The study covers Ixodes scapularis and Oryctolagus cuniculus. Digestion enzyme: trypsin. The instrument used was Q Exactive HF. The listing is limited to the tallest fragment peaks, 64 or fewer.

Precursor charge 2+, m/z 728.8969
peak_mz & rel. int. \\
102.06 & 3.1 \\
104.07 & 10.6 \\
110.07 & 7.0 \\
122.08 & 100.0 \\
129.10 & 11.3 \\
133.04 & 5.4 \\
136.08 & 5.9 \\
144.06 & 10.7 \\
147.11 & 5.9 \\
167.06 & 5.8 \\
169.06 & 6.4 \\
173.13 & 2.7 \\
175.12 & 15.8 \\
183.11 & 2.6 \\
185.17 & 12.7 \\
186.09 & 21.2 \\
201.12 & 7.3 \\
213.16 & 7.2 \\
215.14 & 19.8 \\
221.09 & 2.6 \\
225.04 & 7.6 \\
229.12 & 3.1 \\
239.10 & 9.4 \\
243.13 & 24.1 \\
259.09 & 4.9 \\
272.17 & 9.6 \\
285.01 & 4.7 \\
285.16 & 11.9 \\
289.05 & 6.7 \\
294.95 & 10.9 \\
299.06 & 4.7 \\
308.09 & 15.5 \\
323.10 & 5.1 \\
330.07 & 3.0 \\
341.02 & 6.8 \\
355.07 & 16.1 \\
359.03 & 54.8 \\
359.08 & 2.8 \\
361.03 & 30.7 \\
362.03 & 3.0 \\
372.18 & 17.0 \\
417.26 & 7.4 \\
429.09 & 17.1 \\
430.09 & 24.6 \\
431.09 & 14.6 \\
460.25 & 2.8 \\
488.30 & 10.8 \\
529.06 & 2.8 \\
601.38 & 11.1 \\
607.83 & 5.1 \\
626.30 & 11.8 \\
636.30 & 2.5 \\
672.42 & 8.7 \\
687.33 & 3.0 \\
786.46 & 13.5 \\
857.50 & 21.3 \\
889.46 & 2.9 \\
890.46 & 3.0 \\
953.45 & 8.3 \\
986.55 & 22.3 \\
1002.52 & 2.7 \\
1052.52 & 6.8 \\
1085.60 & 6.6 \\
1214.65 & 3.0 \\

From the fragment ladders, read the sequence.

The precursor appears at m/z 728.8969 with charge 2+; its neutral mass is 1455.779 Da.

Reading the y ions from the C-terminus, with water plus a proton (19.018) as the start:
y1 175.12: +156.10 = R
y 417.26: +242.14 = possibly E + L/I, or K + N
y 488.30: +71.04 = A
y 601.38: +113.08 = L/I
y 672.42: +71.04 = A
y 786.46: +114.04 = N
y 857.50: +71.04 = A
y 986.55: +129.05 = E
y 1085.60: +99.05 = V
y 1214.65: +129.05 = E
Remainder from the last y ion to MH+: 242.14 = possibly E + L/I, or K + N

For the b series, read from the N-terminus and start from a proton (1.007):
b2 243.13: +242.12 = possibly E + L/I, or K + N
b3 372.18: +129.05 = E

That gives [gap 242.12]EVEANALA[gap 242.14]R; these steps do not settle the rest. Mass does not tell L from I, so L stands for either.

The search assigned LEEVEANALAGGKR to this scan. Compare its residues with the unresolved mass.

Gap 242.12 -> LE (242.127)
Gap 242.14 -> GGK (242.138)
Whole peptide: calculated 1455.768 Da, measured 1455.779.

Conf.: 0.99
Explained peaks:
- 102.06: imm. E
- 175.12: y1
- 186.09: AGG internal
- 215.14: a2
- 243.13: b2
- 372.18: b3
- 417.26: y4
- 488.30: y5
- 601.38: y6
- 607.83: y12²⁺
- 672.42: y7
- 786.46: y8
- 857.50: y9
- 986.55: y10
- 1085.60: y11
- 1214.65: y12